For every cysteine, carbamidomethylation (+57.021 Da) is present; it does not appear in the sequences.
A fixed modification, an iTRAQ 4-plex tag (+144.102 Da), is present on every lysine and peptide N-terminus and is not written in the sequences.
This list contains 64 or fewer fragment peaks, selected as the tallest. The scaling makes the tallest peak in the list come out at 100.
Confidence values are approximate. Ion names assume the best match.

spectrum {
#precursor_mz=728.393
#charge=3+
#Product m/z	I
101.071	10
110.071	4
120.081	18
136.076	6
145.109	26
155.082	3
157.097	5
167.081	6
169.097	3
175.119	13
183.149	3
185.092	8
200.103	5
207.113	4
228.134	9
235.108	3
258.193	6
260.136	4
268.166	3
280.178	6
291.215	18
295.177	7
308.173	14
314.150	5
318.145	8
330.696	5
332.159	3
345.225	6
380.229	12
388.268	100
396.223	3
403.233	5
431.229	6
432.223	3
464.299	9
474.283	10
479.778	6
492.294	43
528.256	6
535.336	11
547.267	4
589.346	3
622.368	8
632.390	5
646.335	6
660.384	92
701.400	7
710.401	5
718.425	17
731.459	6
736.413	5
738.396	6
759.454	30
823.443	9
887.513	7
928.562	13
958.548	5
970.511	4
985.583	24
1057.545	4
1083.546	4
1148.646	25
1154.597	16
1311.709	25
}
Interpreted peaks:
291.22: y1 +K
388.27: y2 +P
535.34: y3 +F
622.37: y4 +S
736.41: y5 +N
823.44: y6 +S
970.51: y7 +F
1057.55: y8 +S
1154.60: y9 +P
258.19: b1 +I
345.23: b2 +S
492.29: b3 +F
589.35: b4 +P
660.38: b5 +A
759.45: b6 +V
887.51: b7 +Q
958.55: b8 +A
474.28: b3-H2O
464.30: a3
632.39: a5
731.46: a6
157.10: int. PS-CO
167.08: int. PS-H2O
169.10: int. PA
185.09: int. PS
200.10: int. QA
207.11: int. SF-CO
228.13: int. VQ
235.11: int. SF
268.17: int. PAV
314.15: int. SFP-H2O
332.16: int. SFP
396.22: int. PAVQ
101.07: immonium Q
120.08: immonium F
145.11: tag ion
Peptide: ISFPAVQAAPSFSNSFPK, 0.99
PTMs: only the fixed ones; Elemental formula: C97[13C]6H155N23[15N]2O27; Bonds covered: 17 of 17; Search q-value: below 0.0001; Protein: Tryptophan--tRNA ligase, cytoplasmic (Wars1, P32921)

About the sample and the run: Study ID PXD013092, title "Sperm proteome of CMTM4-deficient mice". The material is from Mus musculus. Recorded for this sample: material: sperm; itraq mix: Cmtm4 knockout and wild type. Enzyme: trypsin. Spectra were acquired on Q Exactive.